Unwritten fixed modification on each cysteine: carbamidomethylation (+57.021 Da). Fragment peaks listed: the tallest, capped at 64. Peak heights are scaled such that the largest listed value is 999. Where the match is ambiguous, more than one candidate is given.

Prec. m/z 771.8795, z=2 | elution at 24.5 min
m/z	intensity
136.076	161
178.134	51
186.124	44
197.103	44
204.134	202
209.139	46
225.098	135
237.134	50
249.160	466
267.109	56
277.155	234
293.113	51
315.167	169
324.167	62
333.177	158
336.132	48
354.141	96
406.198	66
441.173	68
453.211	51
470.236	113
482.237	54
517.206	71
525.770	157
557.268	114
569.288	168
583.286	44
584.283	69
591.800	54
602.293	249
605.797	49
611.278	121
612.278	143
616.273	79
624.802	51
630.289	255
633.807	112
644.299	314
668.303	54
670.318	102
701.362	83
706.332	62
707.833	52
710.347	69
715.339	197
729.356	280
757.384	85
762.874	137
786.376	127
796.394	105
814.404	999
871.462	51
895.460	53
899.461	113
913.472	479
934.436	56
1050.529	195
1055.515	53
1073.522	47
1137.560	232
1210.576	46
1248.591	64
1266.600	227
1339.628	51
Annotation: [(204.134, "y2"), (333.177, "y3"), (470.236, "y4"), (557.268, "y5"), (644.299, "y6"), (757.384, "y7"), (814.404, "y8"), (913.472, "y9"), (1050.529, "y10"), (525.770, "y10^2"), (1137.560, "y11"), (569.288, "y11^2"), (1266.600, "y12"), (633.807, "y12^2"), (715.339, "y13^2"), (277.155, "b2"), (406.198, "b3"), (630.289, "b5"), (729.356, "b6"), (786.376, "b7"), (899.461, "b8"), (1073.522, "b10"), (1210.576, "b11"), (605.797, "b11^2"), (1339.628, "b12"), (670.318, "b12^2"), (186.124, "y2-H2O"), (315.167, "y3-H2O"), (453.211, "y4-NH3"), (796.394, "y8-H2O"), (895.460, "y9-H2O"), (1248.591, "y12-H2O"), (624.802, "y12-H2O^2"), (706.332, "y13-H2O^2"), (612.278, "b5-H2O"), (1055.515, "b10-H2O"), (249.160, "a2"), (602.293, "a5"), (701.362, "a6"), (871.462, "a8"), (762.874, "precursor-H2O^2"), (197.103, "int SH-CO"), (209.139, "int HV-CO"), (225.098, "int SH"), (237.134, "int HV"), (267.109, "int HE"), (293.113, "int YE"), (324.167, "int SHV"), (336.132, "int ESH-H2O"), (354.141, "int ESH"), (441.173, "int SSHE"), (517.206, "int YESH"), (136.076, "imm Y")]
Sequence: IYESHVGISSHEGK
Est. probability: 99%
Mass error: -1.9 ppm | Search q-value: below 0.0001 | From protein: 1,4-alpha-glucan-branching enzyme (GBE1, Q04446) | Location: 199-212 | Organism: Homo sapiens | Precursor neutral mass: 1541.744 Da | Stretches of unproven order: G13-K14

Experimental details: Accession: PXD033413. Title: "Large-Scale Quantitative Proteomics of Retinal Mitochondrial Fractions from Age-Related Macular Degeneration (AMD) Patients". The sample material stems from Homo sapiens. Experimental condition: material: retinal pigment epithelium, organelle-enriched fraction; clinical group: no AMD (Minnesota Grading System stage 1). Digest: trypsin. MS used: Orbitrap Fusion Lumos.